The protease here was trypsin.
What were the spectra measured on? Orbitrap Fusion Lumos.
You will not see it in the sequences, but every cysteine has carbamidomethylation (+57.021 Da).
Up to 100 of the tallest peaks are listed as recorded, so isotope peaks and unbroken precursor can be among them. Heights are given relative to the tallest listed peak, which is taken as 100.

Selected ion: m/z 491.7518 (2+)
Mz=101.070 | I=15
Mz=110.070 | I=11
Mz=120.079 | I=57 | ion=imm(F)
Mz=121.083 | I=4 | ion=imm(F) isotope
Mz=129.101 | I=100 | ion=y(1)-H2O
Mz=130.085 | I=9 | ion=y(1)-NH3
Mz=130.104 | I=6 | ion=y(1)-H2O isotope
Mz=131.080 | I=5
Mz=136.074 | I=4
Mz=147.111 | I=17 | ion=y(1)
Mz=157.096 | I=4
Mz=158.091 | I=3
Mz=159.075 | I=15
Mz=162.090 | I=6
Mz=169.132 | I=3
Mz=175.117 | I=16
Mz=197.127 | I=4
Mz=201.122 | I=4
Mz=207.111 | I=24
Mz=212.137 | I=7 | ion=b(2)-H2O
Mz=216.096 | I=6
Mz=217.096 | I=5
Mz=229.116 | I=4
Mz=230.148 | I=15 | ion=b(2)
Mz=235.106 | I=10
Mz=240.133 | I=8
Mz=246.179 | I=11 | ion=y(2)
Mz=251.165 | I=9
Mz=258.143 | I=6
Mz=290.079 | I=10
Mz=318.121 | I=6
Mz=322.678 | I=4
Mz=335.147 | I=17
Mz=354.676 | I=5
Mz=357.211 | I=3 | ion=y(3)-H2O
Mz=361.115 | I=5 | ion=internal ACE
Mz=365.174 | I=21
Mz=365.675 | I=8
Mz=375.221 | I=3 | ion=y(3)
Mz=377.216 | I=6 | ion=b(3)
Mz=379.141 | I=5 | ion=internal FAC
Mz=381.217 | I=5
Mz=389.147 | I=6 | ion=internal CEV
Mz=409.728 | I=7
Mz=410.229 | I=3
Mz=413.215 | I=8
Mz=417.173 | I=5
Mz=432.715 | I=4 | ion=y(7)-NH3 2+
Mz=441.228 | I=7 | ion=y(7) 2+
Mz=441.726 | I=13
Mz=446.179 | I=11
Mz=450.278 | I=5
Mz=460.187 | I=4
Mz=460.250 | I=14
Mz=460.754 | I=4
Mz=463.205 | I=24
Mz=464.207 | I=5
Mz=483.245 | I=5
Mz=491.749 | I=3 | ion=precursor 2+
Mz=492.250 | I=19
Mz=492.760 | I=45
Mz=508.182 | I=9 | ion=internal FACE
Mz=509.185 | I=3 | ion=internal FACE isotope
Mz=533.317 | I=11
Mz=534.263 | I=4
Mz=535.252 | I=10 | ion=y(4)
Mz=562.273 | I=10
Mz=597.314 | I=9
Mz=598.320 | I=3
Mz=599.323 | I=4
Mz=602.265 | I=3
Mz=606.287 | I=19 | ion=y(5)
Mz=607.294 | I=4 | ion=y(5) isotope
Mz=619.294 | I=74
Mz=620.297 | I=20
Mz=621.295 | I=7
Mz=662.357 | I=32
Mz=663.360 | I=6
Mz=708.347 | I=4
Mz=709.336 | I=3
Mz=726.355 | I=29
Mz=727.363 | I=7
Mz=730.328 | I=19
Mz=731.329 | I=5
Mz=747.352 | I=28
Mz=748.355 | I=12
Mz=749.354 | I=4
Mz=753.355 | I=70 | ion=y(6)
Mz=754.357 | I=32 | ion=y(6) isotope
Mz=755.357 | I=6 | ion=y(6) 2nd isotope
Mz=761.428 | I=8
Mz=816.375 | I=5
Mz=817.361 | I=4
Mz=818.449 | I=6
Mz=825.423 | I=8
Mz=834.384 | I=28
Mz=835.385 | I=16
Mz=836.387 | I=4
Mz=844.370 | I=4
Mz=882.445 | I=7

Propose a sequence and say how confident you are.
TKFACEVK
How sure: 0.99
Probable second peptide in the scan: FSQGVQCR, charge 2, m/z 491.23; its peaks: 175.117 y(1); 235.106 b(2); 335.147 y(2); 463.205 y(3); 562.273 y(4); 619.294 y(5); 747.352 y(6); 834.384 y(7)